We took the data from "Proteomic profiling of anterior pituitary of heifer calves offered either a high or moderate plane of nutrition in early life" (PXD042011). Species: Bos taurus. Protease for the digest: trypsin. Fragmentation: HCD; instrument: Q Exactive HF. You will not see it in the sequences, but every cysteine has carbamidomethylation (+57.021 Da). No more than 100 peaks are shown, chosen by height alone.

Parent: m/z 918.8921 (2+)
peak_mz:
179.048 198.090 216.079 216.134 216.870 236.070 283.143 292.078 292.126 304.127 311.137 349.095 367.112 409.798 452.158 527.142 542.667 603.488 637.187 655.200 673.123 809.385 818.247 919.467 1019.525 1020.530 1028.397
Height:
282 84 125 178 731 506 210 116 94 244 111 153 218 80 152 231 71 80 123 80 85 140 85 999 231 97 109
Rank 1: YFSKPDAPIYQCMGC
Certainty: 99%
Monoisotopic mass: 1835.7681 Da
Precursor error: +0.8 ppm
Share of listed intensity explained: 47%
Backbone bonds with an ion: 8 of 14
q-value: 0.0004
Species: Bos taurus
Measured neutral mass: 1835.770 Da
Specificity: one end was not made by the enzyme
Order not fixed by the main ion series: Y1-F2, S3-A7, P8-I9
Explained peaks:
- y2, 236.070
- y1, 179.048
- y4, 527.142
- b9, 1019.525
- y3, 367.112
- a2, 283.143
- int. SK, 216.134
- int. YQC, 452.158
- b7, 809.385
- int. CM, 292.078
- b2, 311.137
- y8, 1028.397
- b9 iso1, 1020.530
- y5, 655.200